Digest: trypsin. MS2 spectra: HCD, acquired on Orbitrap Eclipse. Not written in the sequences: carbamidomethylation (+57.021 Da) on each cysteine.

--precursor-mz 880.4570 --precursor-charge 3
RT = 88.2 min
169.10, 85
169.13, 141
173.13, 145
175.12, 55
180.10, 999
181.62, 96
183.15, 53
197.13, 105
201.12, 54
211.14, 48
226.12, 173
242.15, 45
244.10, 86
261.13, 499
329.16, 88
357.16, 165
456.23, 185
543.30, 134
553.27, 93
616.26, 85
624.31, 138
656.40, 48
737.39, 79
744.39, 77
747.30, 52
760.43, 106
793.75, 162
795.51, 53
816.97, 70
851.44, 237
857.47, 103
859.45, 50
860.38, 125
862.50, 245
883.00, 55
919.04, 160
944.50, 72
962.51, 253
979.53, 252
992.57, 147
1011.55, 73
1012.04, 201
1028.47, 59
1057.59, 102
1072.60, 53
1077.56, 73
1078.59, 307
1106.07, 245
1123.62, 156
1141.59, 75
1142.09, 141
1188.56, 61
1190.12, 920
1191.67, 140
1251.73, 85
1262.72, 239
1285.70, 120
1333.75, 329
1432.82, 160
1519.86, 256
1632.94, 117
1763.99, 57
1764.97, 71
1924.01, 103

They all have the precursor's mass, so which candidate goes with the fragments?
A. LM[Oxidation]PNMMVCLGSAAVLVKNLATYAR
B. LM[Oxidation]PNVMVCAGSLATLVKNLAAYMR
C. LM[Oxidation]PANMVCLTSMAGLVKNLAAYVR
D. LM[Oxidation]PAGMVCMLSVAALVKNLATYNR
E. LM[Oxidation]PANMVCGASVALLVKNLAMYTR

D, peptide LM[Oxidation]PAGMVCMLSVAALVKNLATYNR. Matched b and y ion counts: 4 for A, 4 for B, 5 for C, 24 for D and 5 for E.

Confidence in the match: very strong, 99%
Peak identities: {"1190.12": "y22^2", "261.13": "b2", "1333.75": "y12", "1078.59": "y9", "1519.86": "y14", "962.51": "y17^2", "979.53": "y8", "1106.07": "y20^2", "1262.72": "y11", "851.44": "y7", "1012.04": "y18^2", "456.23": "PAGMV internal", "226.12": "PAG internal", "357.16": "PAGM internal", "793.75": "y22^3", "1432.82": "y13", "173.13": "LS-CO internal", "1142.09": "y21^2 13C", "1191.67": "y10", "624.31": "y5", "1632.94": "y15", "760.43": "y14^2", "197.13": "b2-CH4SO", "1924.01": "y17", "553.27": "y4", "616.26": "PAGMVC internal", "169.10": "PA internal", "737.39": "y6", "1141.59": "y21^2", "1077.56": "y19^2", "1764.97": "y16 13C", "816.97": "y15^2", "1763.99": "y16", "175.12": "y1", "201.12": "LS internal", "242.15": "VAA internal"}